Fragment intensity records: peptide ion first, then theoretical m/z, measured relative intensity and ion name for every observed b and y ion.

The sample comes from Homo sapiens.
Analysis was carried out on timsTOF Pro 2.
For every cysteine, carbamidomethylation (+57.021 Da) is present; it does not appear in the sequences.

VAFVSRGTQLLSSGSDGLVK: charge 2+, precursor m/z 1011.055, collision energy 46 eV
246.1812(75%) <y2+>
318.1812(100%) <b3+>
359.2653(65%) <y3+>
618.3457(57%) <y6+>
675.3672(40%) <y7+>
1059.5946(65%) <b10+>
1172.6786(39%) <b11+>
1259.7107(29%) <b12+>
1662.8446(27%) <b17+>

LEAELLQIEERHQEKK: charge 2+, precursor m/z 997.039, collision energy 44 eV
314.1711(47%) <b3+>
532.3090(91%) <y4+>
825.4689(80%) <y6+>
954.5115(61%) <y7+>
1039.5670(66%) <b9+>
1083.5542(65%) <y8+>
1324.6968(100%) <y10+>

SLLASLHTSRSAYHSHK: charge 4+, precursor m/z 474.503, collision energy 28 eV
284.1717(66%) <y2+>
314.2074(57%) <b3+>
371.2037(68%) <y3+>
493.2518(100%) <y8++>
508.2627(65%) <y4+>
536.7678(50%) <y9++>
587.2916(59%) <y10++>
655.8210(98%) <y11++>
671.3260(20%) <y5+>
694.3701(39%) <b13++>
755.8791(56%) <y13++>
791.3976(78%) <y14++>
985.4962(49%) <y8+>